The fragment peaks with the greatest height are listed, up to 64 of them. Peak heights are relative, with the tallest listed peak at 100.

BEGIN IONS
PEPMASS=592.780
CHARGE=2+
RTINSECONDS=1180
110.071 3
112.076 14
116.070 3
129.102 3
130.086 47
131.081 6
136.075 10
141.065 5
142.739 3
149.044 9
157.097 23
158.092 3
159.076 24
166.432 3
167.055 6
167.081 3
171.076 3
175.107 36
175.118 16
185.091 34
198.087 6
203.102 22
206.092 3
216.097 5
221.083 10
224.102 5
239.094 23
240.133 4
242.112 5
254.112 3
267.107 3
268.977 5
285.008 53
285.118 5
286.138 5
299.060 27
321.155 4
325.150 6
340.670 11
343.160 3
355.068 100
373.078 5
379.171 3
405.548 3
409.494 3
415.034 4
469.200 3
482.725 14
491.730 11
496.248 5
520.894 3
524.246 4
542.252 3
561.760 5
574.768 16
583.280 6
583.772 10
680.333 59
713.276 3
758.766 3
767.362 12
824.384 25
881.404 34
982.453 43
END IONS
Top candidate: TTTGGSPSGTYR (very high)
PTMs: none
Calculated monoisotopic mass: 1183.5469 Da
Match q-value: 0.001
Protein's organism: Brugia malayi
Peak assignments:
131.081: int. TG-CO
136.075: immonium Y
141.065: int. TG-H2O
158.092: y(1)-NH3
159.076: int. TG
175.107: a(2)
175.118: y(1)
185.091: b(2)-H2O
198.087: int. TGG-H2O
203.102: b(2)
216.097: int. TGG
224.102: int. GSP-H2O
242.112: int. GSP
286.138: b(3)-H2O
321.155: y(2)-NH3
340.670: y(6) 2+
343.160: b(4)-H2O
482.725: y(10)-H2O 2+
491.730: y(10) 2+
496.248: y(4)
542.252: y(11) 2+
583.280: y(5)
583.772: precursor-H2O 2+
680.333: y(6)
767.362: y(7)
824.384: y(8)
881.404: y(9)
982.453: y(10)

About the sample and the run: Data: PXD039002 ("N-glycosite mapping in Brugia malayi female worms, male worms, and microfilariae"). Biological source: Brugia malayi. The sample: material: whole worms; time: adult female; treatment: PNGase F deglycosylation in 18O water; extract: total tryptic peptides (no enrichment). The digest was prepared with trypsin. How were the spectra acquired? On Q Exactive, using HCD.